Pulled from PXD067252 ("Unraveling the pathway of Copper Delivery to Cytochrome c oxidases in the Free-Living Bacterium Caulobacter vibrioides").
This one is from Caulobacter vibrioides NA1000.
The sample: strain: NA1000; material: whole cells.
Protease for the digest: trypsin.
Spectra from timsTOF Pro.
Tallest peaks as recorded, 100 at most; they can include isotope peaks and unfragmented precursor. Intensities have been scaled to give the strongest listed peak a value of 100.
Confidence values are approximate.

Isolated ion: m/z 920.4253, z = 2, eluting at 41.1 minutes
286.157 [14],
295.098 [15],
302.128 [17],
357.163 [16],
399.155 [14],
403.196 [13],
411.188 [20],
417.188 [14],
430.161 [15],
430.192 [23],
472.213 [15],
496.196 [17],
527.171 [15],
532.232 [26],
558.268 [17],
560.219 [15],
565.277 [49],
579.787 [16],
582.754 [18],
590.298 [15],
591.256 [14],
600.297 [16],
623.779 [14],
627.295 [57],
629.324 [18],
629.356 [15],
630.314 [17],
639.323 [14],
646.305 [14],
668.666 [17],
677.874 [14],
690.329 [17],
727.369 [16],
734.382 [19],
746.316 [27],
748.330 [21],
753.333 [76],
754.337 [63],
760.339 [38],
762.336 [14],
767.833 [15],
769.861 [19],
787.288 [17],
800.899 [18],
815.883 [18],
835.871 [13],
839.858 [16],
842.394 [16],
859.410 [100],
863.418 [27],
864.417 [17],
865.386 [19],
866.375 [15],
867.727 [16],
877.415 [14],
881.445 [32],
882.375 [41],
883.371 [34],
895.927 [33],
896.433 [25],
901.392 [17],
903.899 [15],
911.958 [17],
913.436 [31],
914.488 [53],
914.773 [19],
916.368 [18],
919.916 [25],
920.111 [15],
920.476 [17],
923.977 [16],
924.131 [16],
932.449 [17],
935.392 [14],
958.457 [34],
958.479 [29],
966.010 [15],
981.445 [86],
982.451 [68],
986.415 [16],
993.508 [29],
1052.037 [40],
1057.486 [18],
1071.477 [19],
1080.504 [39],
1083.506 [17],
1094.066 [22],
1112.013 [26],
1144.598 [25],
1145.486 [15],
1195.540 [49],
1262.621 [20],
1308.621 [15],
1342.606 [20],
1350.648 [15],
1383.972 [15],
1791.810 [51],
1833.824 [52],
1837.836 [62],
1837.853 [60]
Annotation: 565.277 [y4], 753.333 [y6 +GM], 882.375 [y7 +E], 981.445 [y8 +V], 1080.504 [y9 +V], 1195.540 [y10 +D], 1308.621 [y11 +L], 769.861 [y13²⁺ +TE], 532.232 [b5], 760.339 [b7 +LD], 859.410 [b8 +V], 958.479 [b9 +V], 646.305 [y11-NH3²⁺], 627.295 [b6-H2O], 754.337 [y6 M+1], 883.371 [y7 M+1], 982.451 [y8 M+1]
Possible sequences: {"TAETELDVVEGMQFDR": "99%"}
PTMs: none; Elemental formula: C77H122N20O30S; Monoisotopic mass: 1838.8356 Da; Error: +0.2 ppm; Backbone bonds with an ion: 8 of 15; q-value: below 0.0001; Protein's organism: Caulobacter vibrioides; Order taken from the database: T1-E3, T4-E5, G11-M12, Q13-R16